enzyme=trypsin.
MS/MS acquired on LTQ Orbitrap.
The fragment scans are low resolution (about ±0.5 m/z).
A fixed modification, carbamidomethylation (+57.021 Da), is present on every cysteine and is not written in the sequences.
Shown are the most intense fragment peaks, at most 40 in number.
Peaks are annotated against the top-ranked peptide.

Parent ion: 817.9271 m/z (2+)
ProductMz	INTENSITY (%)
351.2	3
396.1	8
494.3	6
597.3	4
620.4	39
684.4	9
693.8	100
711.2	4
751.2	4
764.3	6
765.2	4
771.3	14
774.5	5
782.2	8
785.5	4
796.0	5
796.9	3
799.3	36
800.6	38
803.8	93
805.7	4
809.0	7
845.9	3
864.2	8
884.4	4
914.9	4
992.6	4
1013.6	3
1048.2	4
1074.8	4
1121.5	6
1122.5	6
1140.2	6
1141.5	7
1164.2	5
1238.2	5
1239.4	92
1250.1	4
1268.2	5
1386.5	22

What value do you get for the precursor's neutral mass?
Applying (m/z − 1.00728) × 2 yields 1633.840 Da.

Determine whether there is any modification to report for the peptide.
Yes, record a heavy SILAC label on K14.

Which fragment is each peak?
597.3	y5+
684.4	y6+ +S
771.3	y7+ +S
884.4	y8+ +I
1239.4	y11+ +PEE
620.4	y11++
1386.5	y12+ +F
693.8	y12++
396.1	b3+ +TFF
751.2	b6+ +PEE
864.2	b7+ +I
1268.2	b11+

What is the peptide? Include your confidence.
TFFPEEISSMVLTK[+6.0201]
ID confidence: 0.99

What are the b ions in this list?
b3, b6, b7 and b11.

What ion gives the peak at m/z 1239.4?
mz=1239.4; ion=y11+; description=the last 11 residues (PEEISSMVLTK), charge 1+

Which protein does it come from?
Heat shock-related 70 kDa protein 2 (Hspa2, P17156), residues 114 to 127 (shared; other genes: 1).

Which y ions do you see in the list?
y5, y6, y7, y8, y11 and y12.